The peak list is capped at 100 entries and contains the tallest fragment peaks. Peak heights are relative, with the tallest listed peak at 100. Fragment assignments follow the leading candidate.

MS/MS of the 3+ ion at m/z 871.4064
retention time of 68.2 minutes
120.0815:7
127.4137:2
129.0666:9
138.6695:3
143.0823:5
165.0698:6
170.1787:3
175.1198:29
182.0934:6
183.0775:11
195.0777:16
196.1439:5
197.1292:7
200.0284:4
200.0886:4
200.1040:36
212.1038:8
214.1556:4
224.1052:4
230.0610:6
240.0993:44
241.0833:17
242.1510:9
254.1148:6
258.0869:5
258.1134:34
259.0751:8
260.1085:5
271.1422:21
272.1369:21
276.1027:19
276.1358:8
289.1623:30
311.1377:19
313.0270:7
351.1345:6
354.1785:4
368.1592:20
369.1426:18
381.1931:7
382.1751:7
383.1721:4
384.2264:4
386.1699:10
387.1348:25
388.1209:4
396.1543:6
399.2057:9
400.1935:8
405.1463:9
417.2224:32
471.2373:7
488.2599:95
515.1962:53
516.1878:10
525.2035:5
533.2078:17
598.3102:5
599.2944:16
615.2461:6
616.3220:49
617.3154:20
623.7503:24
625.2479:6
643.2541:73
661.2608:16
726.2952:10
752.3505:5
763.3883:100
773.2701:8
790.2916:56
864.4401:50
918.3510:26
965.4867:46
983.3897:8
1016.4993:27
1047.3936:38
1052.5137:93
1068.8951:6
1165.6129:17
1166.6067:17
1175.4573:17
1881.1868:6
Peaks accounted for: 175.12: y1 +R, 289.16: y2 +N, 417.22: y3 +Q, 488.26: y4 +A, 616.32: y5 +Q, 763.39: y6 +F, 864.44: y7 +T, 965.49: y8 +T, 1052.51: y9 +S, 1165.61: y10 +L, 276.10: b2 +M(ox)Q, 405.15: b3 +E, 533.21: b4 +Q, 661.26: b5 +Q, 272.14: y2-NH3, 400.19: y3-NH3, 471.24: y4-NH3, 599.29: y5-NH3, 212.10: b2-CH4SO, 258.09: b2-H2O, 259.08: b2-NH3, 387.13: b3-H2O, 388.12: b3-NH3, 515.20: b4-H2O, 516.19: b4-NH3, 643.25: b5-H2O, 143.08: AA internal, 200.10: QA internal, 214.16: QL-CO internal, 242.15: QL internal, 260.11: QM internal, 271.14: QAA internal, 276.14: FQ internal, 368.16: QEQ-H2O internal, 384.23: AAQL internal, 386.17: QEQ internal, 120.08: immonium F, 1166.61: y10 isotope
Candidates: {"M(ox)QEQQMQEQAAQLSTTFQAQNR": "99%"}
Modifications: oxidation on M1; Chemical formula: C105H170N34O40S2; From protein: Guanylate-binding protein 5 (GBP5, Q96PP8); Location: 543-564; Protein's organism: Homo sapiens; Order not fixed by the main ion series: M1-Q2, M6-Q12

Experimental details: organism=Homo sapiens. The enzyme used for digestion was trypsin. Dissociation method: HCD.